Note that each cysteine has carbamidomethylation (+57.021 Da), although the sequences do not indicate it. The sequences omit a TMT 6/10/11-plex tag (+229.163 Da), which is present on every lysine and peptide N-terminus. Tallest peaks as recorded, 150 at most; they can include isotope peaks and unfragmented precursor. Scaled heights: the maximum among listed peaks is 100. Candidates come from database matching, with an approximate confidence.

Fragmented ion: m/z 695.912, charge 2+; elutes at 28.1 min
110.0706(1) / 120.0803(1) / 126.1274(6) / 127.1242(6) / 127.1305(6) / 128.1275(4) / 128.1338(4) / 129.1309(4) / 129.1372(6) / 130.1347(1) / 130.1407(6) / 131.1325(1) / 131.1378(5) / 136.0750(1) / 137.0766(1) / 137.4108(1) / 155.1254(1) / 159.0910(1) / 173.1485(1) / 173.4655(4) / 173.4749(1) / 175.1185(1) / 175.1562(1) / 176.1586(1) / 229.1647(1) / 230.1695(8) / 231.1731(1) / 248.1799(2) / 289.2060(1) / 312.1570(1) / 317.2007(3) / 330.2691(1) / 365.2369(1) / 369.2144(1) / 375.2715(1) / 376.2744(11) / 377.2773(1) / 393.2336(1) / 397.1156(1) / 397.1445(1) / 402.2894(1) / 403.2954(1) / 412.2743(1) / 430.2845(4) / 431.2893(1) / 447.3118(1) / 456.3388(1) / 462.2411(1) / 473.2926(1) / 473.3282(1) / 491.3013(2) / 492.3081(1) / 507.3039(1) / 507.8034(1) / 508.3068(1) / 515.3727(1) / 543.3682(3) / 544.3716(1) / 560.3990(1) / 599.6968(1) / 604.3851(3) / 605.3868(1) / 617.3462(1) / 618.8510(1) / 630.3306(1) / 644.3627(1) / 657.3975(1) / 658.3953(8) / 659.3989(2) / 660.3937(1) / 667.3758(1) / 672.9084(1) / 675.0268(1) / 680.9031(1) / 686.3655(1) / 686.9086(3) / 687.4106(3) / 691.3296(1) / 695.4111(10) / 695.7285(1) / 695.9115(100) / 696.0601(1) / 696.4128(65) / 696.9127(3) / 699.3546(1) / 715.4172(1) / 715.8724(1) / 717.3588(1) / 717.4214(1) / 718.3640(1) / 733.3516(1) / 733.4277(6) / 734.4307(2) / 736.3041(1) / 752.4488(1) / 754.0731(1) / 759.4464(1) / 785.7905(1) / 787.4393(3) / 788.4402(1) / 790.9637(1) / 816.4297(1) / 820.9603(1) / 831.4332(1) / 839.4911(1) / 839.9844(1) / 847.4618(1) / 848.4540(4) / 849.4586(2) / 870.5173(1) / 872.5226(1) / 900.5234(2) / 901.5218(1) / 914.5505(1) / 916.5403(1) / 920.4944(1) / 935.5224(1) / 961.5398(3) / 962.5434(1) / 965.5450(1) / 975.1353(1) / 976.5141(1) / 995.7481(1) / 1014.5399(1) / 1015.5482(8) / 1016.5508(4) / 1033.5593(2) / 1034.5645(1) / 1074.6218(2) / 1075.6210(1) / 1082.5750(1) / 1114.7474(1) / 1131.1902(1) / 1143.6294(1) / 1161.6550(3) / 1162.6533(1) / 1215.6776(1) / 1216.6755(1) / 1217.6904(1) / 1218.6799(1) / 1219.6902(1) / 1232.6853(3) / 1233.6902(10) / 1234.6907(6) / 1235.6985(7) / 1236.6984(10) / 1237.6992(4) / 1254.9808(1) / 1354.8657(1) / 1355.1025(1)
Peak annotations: y1 +K 376.27; y2 +D 491.30; y3 +L 604.39; y4 +E 733.43; y5 +D 848.45; y6 +L 961.54; y7 +L 1074.62; b1 +S 317.20; b2 +L 430.28; b3 +L 543.37; b4 +D 658.40; b5 +E 787.44; b6 +L 900.52; b7 +D 1015.55; y2-H2O 473.29; y4-H2O 715.42; y5-NH3 831.43; b2-H2O 412.27; a1 289.21; a2 402.29; a3 515.37; a5 759.45; a6 872.52; precursor-H2O++ 686.91; precursor++ 695.91; whole tag 230.17; reporter 126.13; reporter 127.12; reporter 127.13; reporter 128.13; reporter 128.13; reporter 129.13; reporter 129.14; reporter 130.13; reporter 130.14; reporter 131.13; reporter 131.14; whole tag iso1 231.17; y1 iso1 377.28; a2 iso1 403.30; b2 iso1 431.29; y2 iso1 492.31; b3 iso1 544.37; y3 iso1 605.39; b4 iso1 659.40; precursor-H2O++ iso1 687.41; precursor++ iso1 696.41; precursor++ iso2 696.91; y4 iso1 734.43; b5 iso1 788.44; y5 iso1 849.46; b6 iso1 901.52; y6 iso1 962.54; b7 iso1 1016.55; y7 iso1 1075.62
Peptide candidates:
1) SLLDELDK - 0.99
Modifications: only the fixed ones
Formula: C56[13C]8H109N11[15N]2O20
Theoretical neutral mass: 1389.8121 Da
Bond coverage: 7 of 7
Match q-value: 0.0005
Neutral mass: 1389.809 Da

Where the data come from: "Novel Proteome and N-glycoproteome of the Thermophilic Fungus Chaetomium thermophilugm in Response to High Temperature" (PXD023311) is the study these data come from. The material is from Thermochaetoides thermophila. Sample conditions: strain: CGMCC 3.17990; material: mycelium; medium: CCM medium; time: 3 days growth; temperature: 30, 50 and 55 °C mixed in one TMT set; fraction: 11. Enzymatic digestion was performed using trypsin. For these measurements the instrument was Q Exactive Plus and fragmentation was done by HCD.